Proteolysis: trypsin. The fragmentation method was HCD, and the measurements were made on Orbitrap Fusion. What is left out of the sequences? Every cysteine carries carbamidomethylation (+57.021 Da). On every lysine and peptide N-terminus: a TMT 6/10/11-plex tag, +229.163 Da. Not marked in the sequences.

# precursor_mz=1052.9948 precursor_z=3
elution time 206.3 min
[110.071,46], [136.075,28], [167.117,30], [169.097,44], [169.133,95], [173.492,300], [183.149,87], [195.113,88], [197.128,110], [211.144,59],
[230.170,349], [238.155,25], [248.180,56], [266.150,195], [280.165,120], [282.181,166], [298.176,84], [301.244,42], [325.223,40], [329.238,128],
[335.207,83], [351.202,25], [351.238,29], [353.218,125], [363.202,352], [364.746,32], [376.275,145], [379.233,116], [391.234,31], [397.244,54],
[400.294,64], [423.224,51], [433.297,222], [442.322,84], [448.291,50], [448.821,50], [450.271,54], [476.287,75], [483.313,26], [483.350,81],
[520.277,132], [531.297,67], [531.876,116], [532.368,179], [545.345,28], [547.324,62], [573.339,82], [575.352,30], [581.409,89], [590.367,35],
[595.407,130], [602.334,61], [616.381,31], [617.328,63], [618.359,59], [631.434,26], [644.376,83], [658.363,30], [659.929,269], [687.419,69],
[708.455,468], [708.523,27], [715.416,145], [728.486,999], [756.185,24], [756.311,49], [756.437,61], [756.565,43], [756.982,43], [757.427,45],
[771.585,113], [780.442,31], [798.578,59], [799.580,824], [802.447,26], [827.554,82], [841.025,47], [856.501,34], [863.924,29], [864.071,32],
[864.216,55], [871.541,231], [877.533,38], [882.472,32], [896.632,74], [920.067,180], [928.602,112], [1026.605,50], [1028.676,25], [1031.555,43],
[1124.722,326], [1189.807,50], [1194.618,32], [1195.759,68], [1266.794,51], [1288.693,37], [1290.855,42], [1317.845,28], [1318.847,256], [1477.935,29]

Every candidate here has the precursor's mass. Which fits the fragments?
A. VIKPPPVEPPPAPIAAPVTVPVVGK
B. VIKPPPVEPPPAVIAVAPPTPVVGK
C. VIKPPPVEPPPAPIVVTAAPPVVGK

Selected: A, VIKPPPVEPPPAPIAAPVTVPVVGK.

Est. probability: 0.99
Fragment annotation: 167.117 -> internal PP-CO, 169.097 -> internal PA, 169.133 -> internal PV-CO, 183.149 -> internal PI-CO, 195.113 -> internal PP, 197.128 -> internal PV, 211.144 -> internal PI, 230.170 -> whole tag, 266.150 -> internal PPA, 280.165 -> internal PVT-H2O, 282.181 -> internal API, 298.176 -> internal PVT, 301.244 -> a1, 329.238 -> b1, 353.218 -> internal APIA, 363.202 -> internal PPPA, 364.746 -> y5^2, 376.275 -> y1, 379.233 -> internal PAPI, 391.234 -> internal PPPV, 397.244 -> internal PVTV, 400.294 -> b3^2, 423.224 -> internal PPVE, 433.297 -> y2, 442.322 -> b2, 448.821 -> b4^2, 450.271 -> internal PAPIA, 476.287 -> internal PPAPI, 520.277 -> internal PPPVE, 532.368 -> y3, 547.324 -> internal PPAPIA, 573.339 -> internal PPPAPI, 595.407 -> b7^2, 617.328 -> internal PPPVEP, 631.434 -> y4, 659.929 -> b8^2, 708.455 -> b9^2, 728.486 -> y5, 756.982 -> b10^2, 771.585 -> a3, 799.580 -> b3, 827.554 -> y6, 841.025 -> b12^2, 871.541 -> y16^2, 896.632 -> b4, 920.067 -> y17^2, 928.602 -> y7, 1124.722 -> y9, 1189.807 -> b7, 1195.759 -> y10, 1266.794 -> y11, 1290.855 -> a8, 1318.847 -> b8
Further peaks fit a co-eluting peptide: VSDAISTQYPVVDHEFDAVVVGAGGAGLR (3+), giving 531.297 -> b3, 602.334 -> b4, 658.363 -> y8, 715.416 -> b5, 757.427 -> y9, 802.447 -> b6, 856.501 -> y10, 1026.605 -> y12, 1031.555 -> b8, 1194.618 -> b9, 1288.693 -> y14